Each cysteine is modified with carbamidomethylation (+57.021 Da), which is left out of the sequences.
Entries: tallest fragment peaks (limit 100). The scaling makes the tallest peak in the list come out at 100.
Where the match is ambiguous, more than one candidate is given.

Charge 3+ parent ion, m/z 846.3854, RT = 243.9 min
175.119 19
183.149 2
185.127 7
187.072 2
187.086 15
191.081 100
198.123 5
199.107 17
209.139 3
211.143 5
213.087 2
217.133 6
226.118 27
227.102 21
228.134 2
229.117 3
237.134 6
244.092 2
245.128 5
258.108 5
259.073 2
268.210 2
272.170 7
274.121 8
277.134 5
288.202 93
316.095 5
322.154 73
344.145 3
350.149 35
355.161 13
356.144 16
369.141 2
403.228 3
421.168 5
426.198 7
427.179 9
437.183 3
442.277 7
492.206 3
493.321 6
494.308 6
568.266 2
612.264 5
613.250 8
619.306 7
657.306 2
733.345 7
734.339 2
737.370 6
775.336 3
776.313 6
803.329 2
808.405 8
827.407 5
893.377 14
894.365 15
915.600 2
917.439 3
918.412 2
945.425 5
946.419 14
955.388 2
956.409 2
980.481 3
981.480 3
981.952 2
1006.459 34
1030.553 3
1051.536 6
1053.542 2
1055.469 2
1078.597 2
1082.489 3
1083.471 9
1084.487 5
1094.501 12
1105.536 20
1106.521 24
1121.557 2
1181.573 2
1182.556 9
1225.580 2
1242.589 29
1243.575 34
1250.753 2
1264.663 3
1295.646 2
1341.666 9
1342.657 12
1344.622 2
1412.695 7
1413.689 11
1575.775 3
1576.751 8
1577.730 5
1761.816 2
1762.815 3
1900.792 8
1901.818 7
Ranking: {"YWPQ[Deamidated]EAGEYAVHVLCNSEDIR": 0.95}
Formula: C112H161N29O37S
Explained intensity: 44%
Observed mass: 2536.134 Da
Peak identities: 175.119 y1; 258.108 int. EAG; 288.202 y2; 322.154 a2; 350.149 b2; 356.144 int. PQ[Deamidated]E; 403.228 y3; 421.168 int. AGEY; 427.179 int. PQ[Deamidated]EA; 613.250 int. PQ[Deamidated]EAGE; 619.306 y5; 733.345 y6; 893.377 y7; 1006.459 y8; 1094.501 y19++; 1105.536 y9; 1242.589 y10; 1341.666 y11; 1412.695 y12; 1413.689 y12 isotope; 1575.775 y13; 1761.816 y15; 1762.815 y15 isotope; 1901.818 b16-NH3

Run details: Sample organism: Homo sapiens. Experimental condition: material: eutopic endometrial stromal cells; clinical group: control (no endometriosis); method: SILAC spike-in standard, Q Exactive LC-MS/MS. Protease used: trypsin. Acquired with HCD fragmentation.